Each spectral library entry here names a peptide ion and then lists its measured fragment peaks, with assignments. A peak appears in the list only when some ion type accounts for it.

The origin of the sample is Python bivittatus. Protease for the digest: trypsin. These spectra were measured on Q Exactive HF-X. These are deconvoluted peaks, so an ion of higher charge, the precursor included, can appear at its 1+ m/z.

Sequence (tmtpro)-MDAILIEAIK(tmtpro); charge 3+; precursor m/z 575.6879
    173.092 16 internal-EA-28
    183.076 11 internal-EA-18
    199.181 66 internal-IL-28
    201.087 19 internal-EA
    215.139 34 internal-IE-28
    227.175 48 internal-IL
    243.134 100 internal-IE
    282.706 10 y2^2
    305.214 37 tag ion
    314.171 35 internal-IEA
    356.217 21 internal-LIE
    436.256 22 b1
    451.320 592 y1
    551.282 124 b2
    564.404 322 y2
    594.324 18 a3
    622.319 437 b3
    635.441 239 y3
    707.408 79 a4
    735.403 1000 b4
    746.473 38 y4-18
    764.484 163 y4
    820.492 28 a5
    848.487 801 b5
    877.567 39 y5
    961.571 80 b6
    1090.613 25 b7
Posterior probability: 0.99

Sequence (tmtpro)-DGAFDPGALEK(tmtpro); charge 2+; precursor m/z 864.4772
    226.119 15 internal-PGA
    305.215 93 tag ion
    420.242 203 b1
    451.320 261 y1
    468.246 26 internal-PGALE
    477.263 47 b2
    520.305 49 a3
    548.300 146 b3
    562.353 16 y2-18
    580.363 129 y2
    667.373 41 a4
    693.447 106 y3
    695.368 109 b4
    764.485 37 y4
    792.387 30 b5-18
    810.395 1000 b5
    821.507 36 y5
    900.547 18 y6-18
    901.551 18 y6-18 isotope
    918.558 477 y6
    964.469 13 b7
    1007.509 24 a8
    1033.584 69 y7
    1035.507 95 b8
Posterior probability: 0.99

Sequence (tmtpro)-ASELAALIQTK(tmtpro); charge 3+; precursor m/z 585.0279
    305.214 110 tag ion
    376.251 27 b1
    451.320 1000 y1
    552.368 264 y2
    592.327 209 b3
    662.416 80 y3-18
    663.401 92 y3-17
    680.427 159 y3
    687.400 23 b4-18
    705.410 425 b4
    776.448 86 b5
    793.510 64 y4
    847.484 217 b6
    960.568 23 b7
Posterior probability: 0.99

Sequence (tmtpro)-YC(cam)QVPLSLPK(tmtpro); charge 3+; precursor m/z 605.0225
    136.076 14 Y immonium
    173.128 14 internal-LS-28
    183.113 16 internal-LS-18
    183.149 153 internal-PL-28
    201.123 20 internal-LS
    211.144 91 internal-PL
    280.166 298 internal-PLS-18
    289.096 21 internal-C(cam)Q
    298.176 127 internal-PLS
    305.214 68 tag ion
    440.283 28 a1
    451.320 177 y1
    468.278 218 b1
    548.373 1000 y2
    600.313 37 a2
    628.308 245 b2
    661.457 40 y3
    728.372 91 a3
    748.489 70 y4
    756.367 551 b3
    827.441 117 a4
    855.436 456 b4
    861.573 14 y5
    958.626 63 y6
    1134.594 41 b7-18
Posterior probability: 0.99